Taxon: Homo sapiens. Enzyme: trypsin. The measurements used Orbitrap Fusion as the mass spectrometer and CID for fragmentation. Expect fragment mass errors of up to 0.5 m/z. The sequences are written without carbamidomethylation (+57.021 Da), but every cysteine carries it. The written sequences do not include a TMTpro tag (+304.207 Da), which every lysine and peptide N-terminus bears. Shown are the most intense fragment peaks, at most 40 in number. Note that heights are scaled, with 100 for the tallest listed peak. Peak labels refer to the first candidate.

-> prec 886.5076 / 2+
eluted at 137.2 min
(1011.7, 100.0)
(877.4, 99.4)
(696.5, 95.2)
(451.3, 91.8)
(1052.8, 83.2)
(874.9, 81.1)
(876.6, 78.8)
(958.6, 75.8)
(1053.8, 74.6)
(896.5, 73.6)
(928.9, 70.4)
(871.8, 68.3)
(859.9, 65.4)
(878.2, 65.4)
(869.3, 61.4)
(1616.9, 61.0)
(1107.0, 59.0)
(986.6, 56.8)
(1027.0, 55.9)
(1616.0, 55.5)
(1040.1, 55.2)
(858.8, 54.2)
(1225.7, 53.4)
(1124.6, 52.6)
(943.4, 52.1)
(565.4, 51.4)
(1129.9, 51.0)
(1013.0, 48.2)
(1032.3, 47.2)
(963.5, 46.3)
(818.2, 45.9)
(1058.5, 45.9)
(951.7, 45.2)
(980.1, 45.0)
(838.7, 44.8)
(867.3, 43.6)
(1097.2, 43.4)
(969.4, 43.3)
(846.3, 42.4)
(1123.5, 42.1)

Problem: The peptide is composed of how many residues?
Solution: 10 residues long.

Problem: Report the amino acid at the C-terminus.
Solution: Lysine, i.e. K.

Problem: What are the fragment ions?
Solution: 451.3 = y1 +K; 565.4 = y2 +N; 696.5 = y3 +M; 896.5 = y5 +SI; 1011.7 = y6 +D; 1124.6 = y7 +I; 1225.7 = y8 +T; 876.6 = b5; 963.5 = b6 +S; 877.4 = p-H2O^2+

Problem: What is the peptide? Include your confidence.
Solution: ELTIDSIMNK (confident, 99%)

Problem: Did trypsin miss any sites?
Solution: None present.

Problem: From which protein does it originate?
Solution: Dual specificity protein kinase TTK (TTK, P33981), residues 10 to 19.

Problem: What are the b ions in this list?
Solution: b5 and b6.

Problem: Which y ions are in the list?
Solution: y1, y2, y3, y5, y6, y7 and y8.